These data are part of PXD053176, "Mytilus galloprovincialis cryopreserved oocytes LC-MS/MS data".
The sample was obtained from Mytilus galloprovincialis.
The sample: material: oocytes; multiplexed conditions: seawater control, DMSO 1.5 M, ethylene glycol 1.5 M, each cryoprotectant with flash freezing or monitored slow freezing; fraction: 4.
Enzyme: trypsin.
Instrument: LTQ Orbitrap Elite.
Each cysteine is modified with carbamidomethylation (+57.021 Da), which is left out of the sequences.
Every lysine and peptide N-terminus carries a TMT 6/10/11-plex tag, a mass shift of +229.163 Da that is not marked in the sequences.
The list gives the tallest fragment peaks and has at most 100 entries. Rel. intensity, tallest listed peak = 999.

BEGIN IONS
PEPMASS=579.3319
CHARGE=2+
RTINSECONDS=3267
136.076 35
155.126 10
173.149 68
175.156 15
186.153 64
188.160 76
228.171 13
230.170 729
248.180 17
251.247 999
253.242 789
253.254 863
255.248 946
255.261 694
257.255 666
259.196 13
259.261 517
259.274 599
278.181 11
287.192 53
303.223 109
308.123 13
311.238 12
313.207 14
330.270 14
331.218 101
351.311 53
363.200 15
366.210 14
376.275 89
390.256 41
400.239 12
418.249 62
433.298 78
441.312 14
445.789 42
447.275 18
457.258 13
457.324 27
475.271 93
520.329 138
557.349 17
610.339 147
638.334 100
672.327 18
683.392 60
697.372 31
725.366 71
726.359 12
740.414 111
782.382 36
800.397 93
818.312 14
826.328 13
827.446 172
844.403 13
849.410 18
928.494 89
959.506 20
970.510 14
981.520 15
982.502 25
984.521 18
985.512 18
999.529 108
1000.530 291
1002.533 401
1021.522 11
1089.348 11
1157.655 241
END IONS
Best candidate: TSGYSGK (strong)
PTMs: only the fixed ones
Protein: CD109 antigen (MGAL_10B063223, A0A8B6BTN2)
Protein's organism: Mytilus galloprovincialis
Neutral mass: 1156.649 Da
Stretches of unproven order: none
Labelled peaks:
230.170,intact tag
1157.655,precursor
827.446,y6
610.339,a4
520.329,y3
740.414,y5
303.223,a1
331.218,b1
638.334,b4
475.271,b3
376.275,y1
433.298,y2
725.366,b5
418.249,b2
683.392,y4
390.256,a2
782.382,b6
136.076,Imm-Y
697.372,a5
447.275,a3
457.258,b3-H2O
400.239,b2-H2O